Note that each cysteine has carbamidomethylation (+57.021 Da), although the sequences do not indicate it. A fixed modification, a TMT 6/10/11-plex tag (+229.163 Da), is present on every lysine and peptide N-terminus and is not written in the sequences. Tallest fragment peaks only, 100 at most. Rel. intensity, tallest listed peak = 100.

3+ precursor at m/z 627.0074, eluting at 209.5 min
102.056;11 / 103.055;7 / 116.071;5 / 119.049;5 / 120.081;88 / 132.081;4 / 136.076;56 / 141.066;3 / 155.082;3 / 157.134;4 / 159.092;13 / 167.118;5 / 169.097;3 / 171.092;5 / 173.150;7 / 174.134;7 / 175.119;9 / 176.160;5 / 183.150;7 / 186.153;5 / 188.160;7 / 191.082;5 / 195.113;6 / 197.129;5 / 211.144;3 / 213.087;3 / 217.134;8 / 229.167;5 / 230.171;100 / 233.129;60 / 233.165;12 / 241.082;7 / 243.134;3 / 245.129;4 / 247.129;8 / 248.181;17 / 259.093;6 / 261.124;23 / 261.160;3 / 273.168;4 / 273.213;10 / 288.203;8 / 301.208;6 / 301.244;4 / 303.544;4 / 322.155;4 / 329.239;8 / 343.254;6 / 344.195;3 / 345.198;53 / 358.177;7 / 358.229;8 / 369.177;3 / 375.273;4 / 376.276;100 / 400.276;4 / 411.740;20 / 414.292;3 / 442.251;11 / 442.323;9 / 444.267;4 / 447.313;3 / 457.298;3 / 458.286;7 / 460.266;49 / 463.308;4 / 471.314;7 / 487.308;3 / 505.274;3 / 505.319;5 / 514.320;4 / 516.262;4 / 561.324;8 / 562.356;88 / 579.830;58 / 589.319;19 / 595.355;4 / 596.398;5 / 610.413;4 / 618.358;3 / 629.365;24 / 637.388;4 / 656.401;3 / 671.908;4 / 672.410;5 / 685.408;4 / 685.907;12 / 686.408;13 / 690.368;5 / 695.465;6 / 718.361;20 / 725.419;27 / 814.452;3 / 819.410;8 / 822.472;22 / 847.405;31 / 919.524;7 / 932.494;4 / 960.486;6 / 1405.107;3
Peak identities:
102.056 → immonium E
120.081 → immonium F
136.076 → immonium Y
159.092 → immonium W
167.118 → internal PP-CO
183.150 → internal LP-CO
195.113 → internal PP
211.144 → internal LP
217.134 → internal PF-CO
230.171 → intact tag
233.129 → internal PY-CO
241.082 → internal EE-H2O
243.134 → internal EL
245.129 → internal PF
259.093 → internal EE
261.124 → internal PY
273.168 → y2-NH3++
345.198 → b1
358.177 → internal PPY
376.276 → y1
411.740 → y4++
442.251 → b2
460.266 → y5++
561.324 → a3
562.356 → y2
589.319 → b3
690.368 → a4
718.361 → b4
725.419 → y3
819.410 → a5
822.472 → y4
847.405 → b5
919.524 → y5
932.494 → a6
960.486 → b6
Best hit: DPFEELPPYWK
Confidence: almost certain
Other candidates: n/a
Modifications: only the fixed ones
Theoretical neutral mass: 1877.9969 Da
Intensity explained: 68%
Stretches of unproven order: none

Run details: This sample is of Emiliania huxleyi origin. Digestion of the proteins employed trypsin. The spectra come from Q Exactive HF, and fragmentation was by HCD.